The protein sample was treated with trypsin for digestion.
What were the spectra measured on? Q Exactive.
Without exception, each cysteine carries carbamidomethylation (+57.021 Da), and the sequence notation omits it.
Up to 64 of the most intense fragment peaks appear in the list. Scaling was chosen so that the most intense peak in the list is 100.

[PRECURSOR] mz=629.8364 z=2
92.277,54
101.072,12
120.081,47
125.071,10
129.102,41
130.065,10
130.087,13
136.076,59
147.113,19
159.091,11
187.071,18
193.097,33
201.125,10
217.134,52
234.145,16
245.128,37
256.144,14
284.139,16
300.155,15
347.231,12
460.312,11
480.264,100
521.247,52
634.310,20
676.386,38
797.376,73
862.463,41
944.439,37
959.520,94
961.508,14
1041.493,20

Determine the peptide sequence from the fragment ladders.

Taking the precursor at m/z 629.8364 with its charge of 2+, we get a neutral mass of 1257.658 Da.

y ions: C-terminus first, starting mass water plus a proton (19.018):
y1 147.113: +128.095 = K
y2 234.145: +87.032 = S
y3 347.231: +113.086 = L/I
y4 460.312: +113.081 = L/I
y6 676.386: +216.074 = a gap that could be D + T, or E + S
y7 862.463: +186.077 = W
y8 959.520: +97.057 = P
Remaining mass between the last y ion and MH+: 299.15 = a gap that could be L/I + W

b fragments, read from the N-terminus, starting with one proton (1.007):
b? 187.071: +186.064 = a gap that could be W, or A + D, or E + G
b? 300.155: +113.084 = L/I

Result: [186.064 Da]LPW[216.074 Da]LLSK, incomplete where a mass is shown. L is written for L/I.

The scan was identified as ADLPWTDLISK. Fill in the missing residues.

AD weighs 186.064, for the gap of 186.064.
TD weighs 216.075, for the gap of 216.074.
The peptide's calculated mass is 1257.661 Da.

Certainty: 0.99
Assignments:
- 129.102: y1-H2O+
- 130.087: y1-NH3+
- 147.113: y1+
- 159.091: imm W
- 187.071: b2+
- 234.145: y2+
- 300.155: b3+
- 347.231: y3+
- 460.312: y4+
- 480.264: y8++
- 676.386: y6+
- 862.463: y7+
- 959.520: y8+